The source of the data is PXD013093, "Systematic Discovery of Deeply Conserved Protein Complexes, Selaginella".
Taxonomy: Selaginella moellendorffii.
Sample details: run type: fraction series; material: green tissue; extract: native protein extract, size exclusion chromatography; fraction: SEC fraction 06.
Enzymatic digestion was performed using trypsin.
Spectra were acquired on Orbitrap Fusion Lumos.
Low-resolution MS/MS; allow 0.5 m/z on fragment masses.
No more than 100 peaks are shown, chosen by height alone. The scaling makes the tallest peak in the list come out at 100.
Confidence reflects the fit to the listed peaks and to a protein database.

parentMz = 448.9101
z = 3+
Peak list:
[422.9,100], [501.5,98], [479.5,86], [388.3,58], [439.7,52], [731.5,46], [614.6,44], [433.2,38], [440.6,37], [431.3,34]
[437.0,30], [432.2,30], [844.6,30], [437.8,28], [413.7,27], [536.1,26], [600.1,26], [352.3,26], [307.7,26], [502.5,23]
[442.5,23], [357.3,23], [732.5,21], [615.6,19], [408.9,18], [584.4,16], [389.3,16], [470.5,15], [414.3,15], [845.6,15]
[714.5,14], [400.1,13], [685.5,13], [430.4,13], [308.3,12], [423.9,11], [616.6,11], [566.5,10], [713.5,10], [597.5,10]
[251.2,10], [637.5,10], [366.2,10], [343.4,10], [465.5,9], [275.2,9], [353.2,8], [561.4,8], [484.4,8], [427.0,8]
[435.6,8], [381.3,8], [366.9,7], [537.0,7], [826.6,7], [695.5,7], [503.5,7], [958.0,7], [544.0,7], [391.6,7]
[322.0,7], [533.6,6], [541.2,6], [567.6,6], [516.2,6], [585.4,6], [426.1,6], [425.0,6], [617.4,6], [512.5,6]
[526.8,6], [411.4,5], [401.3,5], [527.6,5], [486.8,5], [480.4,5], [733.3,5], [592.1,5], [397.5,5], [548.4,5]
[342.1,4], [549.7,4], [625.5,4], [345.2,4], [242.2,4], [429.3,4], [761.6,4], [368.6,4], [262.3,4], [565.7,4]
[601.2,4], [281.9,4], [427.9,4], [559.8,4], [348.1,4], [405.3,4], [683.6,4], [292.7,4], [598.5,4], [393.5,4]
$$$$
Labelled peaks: 275.2 (y2 +QK), 388.3 (y3 +L), 501.5 (y4 +L), 614.6 (y5 +L), 307.7 (y5 2+), 761.6 (y6 +F), 584.4 (b5), 292.7 (b5 2+), 731.5 (b6 +F), 366.2 (b6 2+), 844.6 (b7 +L), 422.9 (b7 2+), 479.5 (b8 2+ +L), 536.1 (b9 2+ +L), 600.1 (b10 2+ +Q), 484.4 (y4-NH3), 597.5 (y5-NH3), 357.3 (b6-H2O 2+), 470.5 (b8-H2O 2+), 389.3 (y3 isotope), 502.5 (y4 isotope), 585.4 (b5 isotope), 598.5 (y5-NH3 isotope), 615.6 (y5 isotope), 732.5 (b6 isotope), 845.6 (b7 isotope)
Best match: EHTESFLLLQK
Estimated confidence: almost certain
PTMs: none; Calculated monoisotopic mass: 1343.7085 Da; Mass error: -0.0 ppm; Bond coverage: 6 of 10; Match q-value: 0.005; Organism: Selaginella moellendorffii; Precursor neutral mass: 1343.708 Da; Residues whose order the peaks leave open: E1-S5